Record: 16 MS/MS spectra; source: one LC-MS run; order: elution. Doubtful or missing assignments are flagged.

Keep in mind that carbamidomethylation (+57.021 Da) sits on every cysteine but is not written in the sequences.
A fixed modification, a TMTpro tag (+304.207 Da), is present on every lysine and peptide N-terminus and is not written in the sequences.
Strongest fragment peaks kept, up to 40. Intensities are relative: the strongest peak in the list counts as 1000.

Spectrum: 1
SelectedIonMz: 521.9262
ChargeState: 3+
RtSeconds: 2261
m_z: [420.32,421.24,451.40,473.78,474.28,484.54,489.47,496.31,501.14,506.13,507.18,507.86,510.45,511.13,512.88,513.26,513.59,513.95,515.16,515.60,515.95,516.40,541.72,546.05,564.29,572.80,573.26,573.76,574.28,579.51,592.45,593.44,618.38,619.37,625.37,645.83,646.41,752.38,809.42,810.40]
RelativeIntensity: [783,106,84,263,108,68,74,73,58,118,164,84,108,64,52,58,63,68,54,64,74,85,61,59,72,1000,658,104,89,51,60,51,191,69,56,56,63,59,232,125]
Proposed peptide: DPTHGCGNFVR
Probability: 99%
Mass error: -1.1 ppm
Fragment annotation: 592.45 y_5, 752.38 y_6, 809.42 y_7, 473.78 y_8^2, 573.26 y_10^2, 420.32 b_1, 618.38 b_3, 645.83 b_9^2, 619.37 b_3 iso1, 810.40 y_7 iso1

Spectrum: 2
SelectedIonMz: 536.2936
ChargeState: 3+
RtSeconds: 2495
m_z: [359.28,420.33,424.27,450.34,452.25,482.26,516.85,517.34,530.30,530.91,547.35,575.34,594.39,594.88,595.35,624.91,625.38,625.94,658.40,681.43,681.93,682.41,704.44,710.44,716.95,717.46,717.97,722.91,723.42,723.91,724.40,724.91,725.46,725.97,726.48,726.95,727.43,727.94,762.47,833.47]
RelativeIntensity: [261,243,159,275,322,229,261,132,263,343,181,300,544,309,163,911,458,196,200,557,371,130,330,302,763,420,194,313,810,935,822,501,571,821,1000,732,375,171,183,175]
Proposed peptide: DRVVEESELAR
Probability: 99%
Mass error: -3.6 ppm
Fragment annotation: 359.28 y_3, 575.34 y_5, 704.44 y_6, 833.47 y_7, 594.39 y_10^2, 420.33 b_1, 452.25 b_5^2, 624.91 b_8^2, 681.43 b_9^2, 716.95 b_10^2, 658.40 b_3-NH3, 530.30 precursor-H2O^3

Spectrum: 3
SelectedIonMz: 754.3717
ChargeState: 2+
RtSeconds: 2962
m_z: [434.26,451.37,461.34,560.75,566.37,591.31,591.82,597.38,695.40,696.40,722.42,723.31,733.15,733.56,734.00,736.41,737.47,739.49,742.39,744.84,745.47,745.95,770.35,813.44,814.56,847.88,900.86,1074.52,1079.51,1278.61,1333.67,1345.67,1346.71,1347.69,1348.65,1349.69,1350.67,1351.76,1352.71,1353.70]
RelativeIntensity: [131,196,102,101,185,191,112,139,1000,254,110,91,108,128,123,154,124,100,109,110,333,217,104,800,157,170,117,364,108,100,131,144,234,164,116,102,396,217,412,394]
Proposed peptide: EYTDASFTNR
Probability: 90%
Mass error: +0.9 ppm
Fragment annotation: 695.40 y_6, 1074.52 y_9, 434.26 b_1, 597.38 b_2, 813.44 b_4, 1333.67 b_9, 745.47 precursor-H2O^2, 696.40 y_6 iso1, 814.56 b_4 iso1

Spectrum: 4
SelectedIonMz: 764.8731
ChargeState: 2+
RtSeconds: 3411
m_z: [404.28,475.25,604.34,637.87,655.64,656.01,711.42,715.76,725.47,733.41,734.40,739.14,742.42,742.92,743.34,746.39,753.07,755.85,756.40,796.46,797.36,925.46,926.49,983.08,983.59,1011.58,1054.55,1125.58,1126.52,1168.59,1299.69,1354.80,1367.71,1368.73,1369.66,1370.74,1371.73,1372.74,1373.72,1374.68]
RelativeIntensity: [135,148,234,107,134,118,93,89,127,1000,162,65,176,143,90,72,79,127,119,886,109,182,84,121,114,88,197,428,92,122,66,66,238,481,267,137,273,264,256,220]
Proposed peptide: VNYDEENWR
Probability: 99%
Mass error: +2.5 ppm
Fragment annotation: 475.25 y_3, 604.34 y_4, 733.41 y_5, 1011.58 y_7, 1125.58 y_8, 404.28 b_1, 796.46 b_4, 925.46 b_5, 1054.55 b_6, 1168.59 b_7, 1354.80 b_8, 755.85 precursor-H2O^2, 734.40 y_5 iso1, 797.36 b_4 iso1, 926.49 b_5 iso1, 1126.52 y_8 iso1

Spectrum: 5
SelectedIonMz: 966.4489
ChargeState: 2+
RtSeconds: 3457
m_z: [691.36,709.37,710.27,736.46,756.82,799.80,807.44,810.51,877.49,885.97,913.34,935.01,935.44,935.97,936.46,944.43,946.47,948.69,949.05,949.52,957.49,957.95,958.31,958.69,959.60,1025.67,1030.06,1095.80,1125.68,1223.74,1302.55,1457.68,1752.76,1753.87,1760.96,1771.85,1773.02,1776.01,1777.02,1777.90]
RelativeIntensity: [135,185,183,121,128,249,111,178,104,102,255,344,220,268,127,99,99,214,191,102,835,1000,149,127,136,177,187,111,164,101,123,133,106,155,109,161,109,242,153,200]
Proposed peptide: GICTAGTEEACM[Oxidation]VGR
Probability: 90%
Mass error: -2.0 ppm
Fragment annotation: 709.37 y_6, 1125.68 y_10, 1457.68 y_13, 736.46 b_4, 807.44 b_5, 1223.74 b_9, 691.36 y_6-H2O, 957.49 precursor-H2O^2

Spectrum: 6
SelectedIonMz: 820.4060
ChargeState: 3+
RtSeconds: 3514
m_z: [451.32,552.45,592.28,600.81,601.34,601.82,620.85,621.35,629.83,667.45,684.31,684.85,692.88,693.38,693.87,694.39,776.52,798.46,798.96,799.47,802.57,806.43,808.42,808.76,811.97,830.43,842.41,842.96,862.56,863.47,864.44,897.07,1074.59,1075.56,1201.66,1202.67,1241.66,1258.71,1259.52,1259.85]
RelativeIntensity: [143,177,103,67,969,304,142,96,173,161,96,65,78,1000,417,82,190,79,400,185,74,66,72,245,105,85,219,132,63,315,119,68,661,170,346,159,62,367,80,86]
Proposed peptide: EDLNSPNPSPGGCYDTK
Probability: 99%
Mass error: +1.2 ppm
Fragment annotation: 451.32 y_1, 552.45 y_2, 667.45 y_3, 830.43 y_4, 1201.66 y_8, 601.34 y_8^2, 693.38 y_10^2, 798.96 y_12^2, 842.41 y_13^2, 776.52 b_4, 863.47 b_5, 1074.59 b_7, 1258.71 b_9, 629.83 b_9^2, 897.07 b_14^2, 1241.66 b_9-NH3, 620.85 b_9-H2O^2, 806.43 b_13-H2O^2, 864.44 b_5 iso1, 1075.56 b_7 iso1, 1202.67 y_8 iso1, 1259.52 b_9 iso1

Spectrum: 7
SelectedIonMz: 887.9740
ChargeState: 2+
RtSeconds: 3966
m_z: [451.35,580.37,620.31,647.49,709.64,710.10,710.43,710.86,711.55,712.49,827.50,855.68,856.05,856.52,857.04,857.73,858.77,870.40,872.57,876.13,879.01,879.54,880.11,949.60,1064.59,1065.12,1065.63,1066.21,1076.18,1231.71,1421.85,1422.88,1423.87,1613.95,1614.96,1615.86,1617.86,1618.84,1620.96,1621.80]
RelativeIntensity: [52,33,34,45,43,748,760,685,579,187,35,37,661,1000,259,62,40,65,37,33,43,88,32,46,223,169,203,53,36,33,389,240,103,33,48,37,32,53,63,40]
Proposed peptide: EGESLEDLM[Oxidation]K
Probability: 90%
Mass error: +1.1 ppm
Fragment annotation: 451.35 y_1, 620.31 b_3, 949.60 b_6, 1064.59 b_7, 580.37 y_2-H2O, 879.01 precursor-H2O^2

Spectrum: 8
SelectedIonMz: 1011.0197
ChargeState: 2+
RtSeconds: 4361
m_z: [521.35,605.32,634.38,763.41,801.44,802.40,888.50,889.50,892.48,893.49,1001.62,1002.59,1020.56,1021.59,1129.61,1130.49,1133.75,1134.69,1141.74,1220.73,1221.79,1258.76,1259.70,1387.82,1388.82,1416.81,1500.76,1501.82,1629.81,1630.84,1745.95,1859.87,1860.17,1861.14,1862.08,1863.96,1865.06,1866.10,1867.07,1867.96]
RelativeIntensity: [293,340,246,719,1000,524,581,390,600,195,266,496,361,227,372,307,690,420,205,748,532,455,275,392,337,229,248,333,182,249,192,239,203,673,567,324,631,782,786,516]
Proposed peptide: SELEEQLSPVAEETR
Probability: 99%
Mass error: -1.8 ppm
Fragment annotation: 605.32 y_5, 801.44 y_7, 888.50 y_8, 1001.62 y_9, 1129.61 y_10, 1258.76 y_11, 1387.82 y_12, 1500.76 y_13, 1629.81 y_14, 521.35 b_2, 634.38 b_3, 763.41 b_4, 892.48 b_5, 1020.56 b_6, 1133.75 b_7, 1220.73 b_8, 1416.81 b_10, 1745.95 b_13, 802.40 y_7 iso1, 889.50 y_8 iso1, 893.49 b_5 iso1, 1021.59 b_6 iso1, 1130.49 y_10 iso1, 1134.69 b_7 iso1, 1221.79 b_8 iso1, 1259.70 y_11 iso1, 1388.82 y_12 iso1

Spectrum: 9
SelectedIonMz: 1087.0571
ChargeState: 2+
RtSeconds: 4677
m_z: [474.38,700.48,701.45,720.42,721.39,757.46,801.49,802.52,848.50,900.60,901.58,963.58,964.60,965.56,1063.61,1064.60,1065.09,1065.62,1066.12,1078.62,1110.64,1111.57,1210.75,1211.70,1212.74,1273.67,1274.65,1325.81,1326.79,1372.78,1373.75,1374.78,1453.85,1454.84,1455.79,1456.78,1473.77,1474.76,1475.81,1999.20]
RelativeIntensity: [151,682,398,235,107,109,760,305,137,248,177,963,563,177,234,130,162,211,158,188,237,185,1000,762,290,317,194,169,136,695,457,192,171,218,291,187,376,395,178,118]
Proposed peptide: GTQEQDFYVTPETVVR
Probability: 99%
Mass error: -1.2 ppm
Fragment annotation: 474.38 y_4, 700.48 y_6, 801.49 y_7, 900.60 y_8, 1063.61 y_9, 1210.75 y_10, 1325.81 y_11, 1453.85 y_12, 720.42 b_4, 848.50 b_5, 963.58 b_6, 1110.64 b_7, 1273.67 b_8, 1372.78 b_9, 1473.77 b_10, 1999.20 b_15, 1455.79 b_10-H2O, 701.45 y_6 iso1, 721.39 b_4 iso1, 802.52 y_7 iso1, 901.58 y_8 iso1, 964.60 b_6 iso1, 1064.60 y_9 iso1, 1111.57 b_7 iso1, 1211.70 y_10 iso1, 1274.65 b_8 iso1, 1326.79 y_11 iso1, 1373.75 b_9 iso1, 1474.76 b_10 iso1

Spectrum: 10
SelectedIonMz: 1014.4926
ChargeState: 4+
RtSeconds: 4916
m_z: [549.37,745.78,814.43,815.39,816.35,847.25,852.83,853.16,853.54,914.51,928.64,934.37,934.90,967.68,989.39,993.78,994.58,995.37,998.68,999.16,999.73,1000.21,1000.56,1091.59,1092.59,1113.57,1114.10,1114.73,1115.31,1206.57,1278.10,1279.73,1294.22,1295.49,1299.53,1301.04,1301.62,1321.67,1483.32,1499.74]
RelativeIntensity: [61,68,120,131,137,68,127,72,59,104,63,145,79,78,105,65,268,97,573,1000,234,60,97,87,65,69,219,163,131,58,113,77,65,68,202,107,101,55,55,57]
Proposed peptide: EDTVFM[Oxidation]PDEDERKEYILNDTGCHYVGAAR
Probability: 60%
Runners-up: another sequence or form - 40%
Fragment annotation: 1091.59 y_10, 1206.57 y_11, 852.83 y_19^3, 934.37 y_21^3, 549.37 b_2, 1499.74 b_10, 999.16 y_23-H2O^3, 1092.59 y_10 iso1

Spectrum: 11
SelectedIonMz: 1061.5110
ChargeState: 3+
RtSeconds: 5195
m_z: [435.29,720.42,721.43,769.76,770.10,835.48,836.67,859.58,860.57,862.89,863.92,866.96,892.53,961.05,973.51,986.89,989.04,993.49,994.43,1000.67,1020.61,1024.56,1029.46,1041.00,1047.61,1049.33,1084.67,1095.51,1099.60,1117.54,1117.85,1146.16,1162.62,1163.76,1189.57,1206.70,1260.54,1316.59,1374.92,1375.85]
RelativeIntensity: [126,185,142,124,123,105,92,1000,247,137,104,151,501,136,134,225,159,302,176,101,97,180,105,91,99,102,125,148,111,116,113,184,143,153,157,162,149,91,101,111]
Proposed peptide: VGDSPVPGAGAYADDTAGAAAATGDGDILM[Oxidation]R
Probability: 90%
Mass error: -1.5 ppm
Fragment annotation: 435.29 y_3, 720.42 y_6, 835.48 y_7, 892.53 y_8, 993.49 y_9, 1206.70 y_12, 1162.62 y_25^2, 859.58 b_6, 1084.67 b_9, 1375.85 b_12, 989.04 b_19^2, 1024.56 b_20^2, 1095.51 b_22^2, 1146.16 b_23^2, 1374.92 b_28^2, 1117.54 y_11-H2O, 1189.57 y_12-NH3, 1316.59 y_14-H2O, 1041.00 y_22-H2O^2, 860.57 b_6 iso1, 994.43 y_9 iso1

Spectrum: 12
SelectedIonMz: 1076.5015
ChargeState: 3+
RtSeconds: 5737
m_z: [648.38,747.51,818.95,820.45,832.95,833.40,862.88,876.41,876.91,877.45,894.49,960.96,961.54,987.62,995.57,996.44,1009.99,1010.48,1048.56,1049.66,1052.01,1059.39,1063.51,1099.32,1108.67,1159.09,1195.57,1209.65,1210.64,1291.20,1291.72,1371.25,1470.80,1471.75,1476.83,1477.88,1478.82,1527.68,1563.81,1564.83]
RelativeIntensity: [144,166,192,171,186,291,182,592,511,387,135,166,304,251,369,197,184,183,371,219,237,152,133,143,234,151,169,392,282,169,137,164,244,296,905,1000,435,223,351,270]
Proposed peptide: EEAGELDFCDGHSPAVTITFVCPSER
Probability: 99%
Mass error: -1.4 ppm
Fragment annotation: 648.38 y_5, 747.51 y_6, 894.49 y_7, 995.57 y_8, 1108.67 y_9, 1209.65 y_10, 1476.83 y_13, 1563.81 y_14, 820.45 b_5, 1048.56 b_7, 1470.80 b_10, 1527.68 b_11, 832.95 b_12^2, 876.41 b_13^2, 1009.99 b_16^2, 1291.72 y_11-NH3, 1195.57 b_8 or y_21-H2O^2, 996.44 y_8 iso1, 1049.66 b_7 iso1, 1210.64 y_10 iso1, 1477.88 y_13 iso1, 1564.83 y_14 iso1

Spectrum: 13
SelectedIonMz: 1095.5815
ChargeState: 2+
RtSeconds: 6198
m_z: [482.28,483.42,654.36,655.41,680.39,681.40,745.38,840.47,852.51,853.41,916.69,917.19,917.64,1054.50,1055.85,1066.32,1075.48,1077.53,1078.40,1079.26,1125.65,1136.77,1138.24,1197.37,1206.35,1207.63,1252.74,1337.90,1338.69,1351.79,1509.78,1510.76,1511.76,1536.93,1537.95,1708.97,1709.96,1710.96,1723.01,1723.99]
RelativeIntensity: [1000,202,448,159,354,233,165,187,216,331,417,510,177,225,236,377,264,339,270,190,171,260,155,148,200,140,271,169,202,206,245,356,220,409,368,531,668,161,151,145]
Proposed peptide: YADGEVDVVVLEDPLPR
Probability: 90%
Mass error: -2.6 ppm
Fragment annotation: 482.28 y_4, 1136.77 y_10, 1536.93 y_14, 1723.01 y_16, 654.36 b_3, 840.47 b_5, 1054.50 b_7, 1252.74 b_9, 1351.79 b_10, 1708.97 b_13, 1125.65 a_8, 483.42 y_4 iso1, 655.41 b_3 iso1, 1537.95 y_14 iso1, 1709.96 b_13 iso1, 1723.99 y_16 iso1

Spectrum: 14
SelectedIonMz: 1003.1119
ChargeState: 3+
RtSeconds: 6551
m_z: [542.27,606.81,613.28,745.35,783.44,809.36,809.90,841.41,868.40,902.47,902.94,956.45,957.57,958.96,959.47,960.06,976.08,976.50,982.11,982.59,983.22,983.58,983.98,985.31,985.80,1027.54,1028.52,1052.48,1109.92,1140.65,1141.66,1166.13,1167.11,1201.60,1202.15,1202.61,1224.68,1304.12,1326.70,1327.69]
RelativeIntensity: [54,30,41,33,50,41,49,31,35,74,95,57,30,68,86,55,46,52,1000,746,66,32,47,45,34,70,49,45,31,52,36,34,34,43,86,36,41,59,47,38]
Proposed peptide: DSQYEM[Oxidation]DSEFEGELADDLAGFYR
Probability: 90%
Mass error: +3.4 ppm
Fragment annotation: 542.27 y_4, 613.28 y_5, 956.45 y_8, 1027.54 y_9, 1140.65 y_10, 1326.70 y_12, 982.11 b_14-H2O^2, 957.57 y_8 iso1, 1028.52 y_9 iso1, 1327.69 y_12 iso1

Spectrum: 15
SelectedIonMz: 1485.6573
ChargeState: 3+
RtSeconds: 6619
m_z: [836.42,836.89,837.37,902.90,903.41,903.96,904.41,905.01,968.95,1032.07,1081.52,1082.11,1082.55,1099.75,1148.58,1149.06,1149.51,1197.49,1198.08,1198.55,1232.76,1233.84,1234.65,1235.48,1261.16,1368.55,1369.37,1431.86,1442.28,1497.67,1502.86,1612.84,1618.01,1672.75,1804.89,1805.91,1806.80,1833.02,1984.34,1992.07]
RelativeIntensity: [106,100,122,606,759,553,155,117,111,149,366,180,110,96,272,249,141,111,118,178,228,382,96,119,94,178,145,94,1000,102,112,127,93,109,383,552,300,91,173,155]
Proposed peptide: LGLGIDEDDPTADDTSAAVTEEMPPLEGDDDTSRMEEVD
Probability: 60%
Runners-up: another sequence or form - 40%
Fragment annotation: 1081.52 y_9, 1368.55 y_12, 1497.67 y_13, 1804.89 y_16, 902.90 y_16^2, 1197.49 y_21^2, 1232.76 b_9, 1833.02 b_15, 1099.75 b_8-H2O, 1369.37 y_12 iso1

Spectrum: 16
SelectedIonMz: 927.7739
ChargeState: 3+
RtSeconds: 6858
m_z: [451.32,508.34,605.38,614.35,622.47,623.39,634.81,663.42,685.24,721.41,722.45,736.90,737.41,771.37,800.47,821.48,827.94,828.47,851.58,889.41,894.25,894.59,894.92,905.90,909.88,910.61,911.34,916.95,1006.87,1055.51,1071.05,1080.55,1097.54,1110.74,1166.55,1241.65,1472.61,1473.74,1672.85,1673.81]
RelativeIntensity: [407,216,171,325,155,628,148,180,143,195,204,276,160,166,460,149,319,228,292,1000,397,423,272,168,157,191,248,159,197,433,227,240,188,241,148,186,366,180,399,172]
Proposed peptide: EASECEEEGFSICVEVNGK
Probability: 90%
Mass error: -4.7 ppm
Fragment annotation: 451.32 y_1, 508.34 y_2, 622.47 y_3, 634.81 b_8^2, 663.42 b_9^2, 1472.61 b_10, 736.90 b_10^2, 1672.85 b_12, 916.95 b_13^2, 1080.55 b_16^2, 605.38 y_3-NH3, 771.37 b_11-H2O^2, 827.94 b_12-H2O^2, 721.41 y_4 or b_4, 1473.74 b_10 iso1, 1673.81 b_12 iso1

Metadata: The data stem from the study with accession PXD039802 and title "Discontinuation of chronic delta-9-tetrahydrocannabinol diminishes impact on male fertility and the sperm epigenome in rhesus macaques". Sample: Macaca mulatta. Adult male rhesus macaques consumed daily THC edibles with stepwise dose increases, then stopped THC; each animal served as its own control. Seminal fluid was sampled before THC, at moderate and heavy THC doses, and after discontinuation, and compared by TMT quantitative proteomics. Digest: trypsin. Instrument | Orbitrap Fusion. Fragment m/z values are accurate only to about 0.5.